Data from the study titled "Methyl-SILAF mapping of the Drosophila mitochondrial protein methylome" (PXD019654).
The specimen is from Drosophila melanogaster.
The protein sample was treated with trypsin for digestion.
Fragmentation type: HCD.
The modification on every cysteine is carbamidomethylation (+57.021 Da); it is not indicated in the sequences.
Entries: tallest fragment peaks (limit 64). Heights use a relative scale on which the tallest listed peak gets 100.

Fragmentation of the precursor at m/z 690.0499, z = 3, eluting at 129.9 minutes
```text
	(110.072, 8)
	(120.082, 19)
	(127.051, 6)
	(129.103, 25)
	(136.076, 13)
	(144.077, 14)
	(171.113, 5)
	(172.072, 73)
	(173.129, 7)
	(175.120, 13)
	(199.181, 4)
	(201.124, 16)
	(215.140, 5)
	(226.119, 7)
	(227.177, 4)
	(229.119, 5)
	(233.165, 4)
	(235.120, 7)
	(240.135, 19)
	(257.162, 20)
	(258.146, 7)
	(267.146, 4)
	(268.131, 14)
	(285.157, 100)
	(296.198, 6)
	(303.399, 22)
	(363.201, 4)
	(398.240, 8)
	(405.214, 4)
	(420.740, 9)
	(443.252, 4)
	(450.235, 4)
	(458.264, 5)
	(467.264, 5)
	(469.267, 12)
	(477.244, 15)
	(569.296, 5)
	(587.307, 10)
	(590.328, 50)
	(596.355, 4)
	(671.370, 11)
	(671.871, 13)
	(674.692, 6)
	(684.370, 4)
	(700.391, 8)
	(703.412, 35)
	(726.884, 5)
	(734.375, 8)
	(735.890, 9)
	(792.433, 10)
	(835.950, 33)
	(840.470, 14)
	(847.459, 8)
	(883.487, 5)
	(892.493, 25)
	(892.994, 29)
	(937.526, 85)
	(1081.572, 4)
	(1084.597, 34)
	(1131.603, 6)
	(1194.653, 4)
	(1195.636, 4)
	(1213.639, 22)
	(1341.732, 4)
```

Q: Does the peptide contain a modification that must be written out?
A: No, nothing to report.

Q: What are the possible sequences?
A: NGLLSLEKEFPHILNSTR, probability 0.99

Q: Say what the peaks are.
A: {"175.120": "y1 +R", "363.201": "y3 +ST", "477.244": "y4 +N", "590.328": "y5 +L", "703.412": "y6 +I", "840.470": "y7 +H", "420.740": "y7^2+", "937.526": "y8 +P", "469.267": "y8^2+", "1084.597": "y9 +F", "1213.639": "y10 +E", "1341.732": "y11 +K", "671.370": "y11^2+", "735.890": "y12^2+ +E", "792.433": "y13^2+ +L", "835.950": "y14^2+ +S", "892.493": "y15^2+ +L", "172.072": "b2 +NG", "285.157": "b3 +L", "398.240": "b4 +L", "1131.603": "b10", "1195.636": "y10-18", "726.884": "y12-18^2+", "883.487": "y15-18^2+", "267.146": "b3-18", "268.131": "b3-17", "467.264": "b5-18", "144.077": "a2", "257.162": "a3", "684.370": "precursor-17^3+", "171.113": "internal GL", "173.129": "internal LS-28", "199.181": "internal LL-28", "201.124": "internal LS", "227.177": "internal LL", "235.120": "internal PH", "240.135": "internal EK-18", "258.146": "internal EK", "405.214": "internal KEF", "443.252": "internal LSLE", "458.264": "internal SLEK", "110.072": "imm H", "120.082": "imm F", "671.871": "y11^2+ isotope", "892.994": "y15^2+ isotope"}

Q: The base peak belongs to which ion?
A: The peak at m/z 285.157 is the ion b3, which here means the first 3 residues (NGL), charge 1+.

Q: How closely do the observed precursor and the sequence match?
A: The calculated m/z is 690.0444, so the error is +8.0 ppm.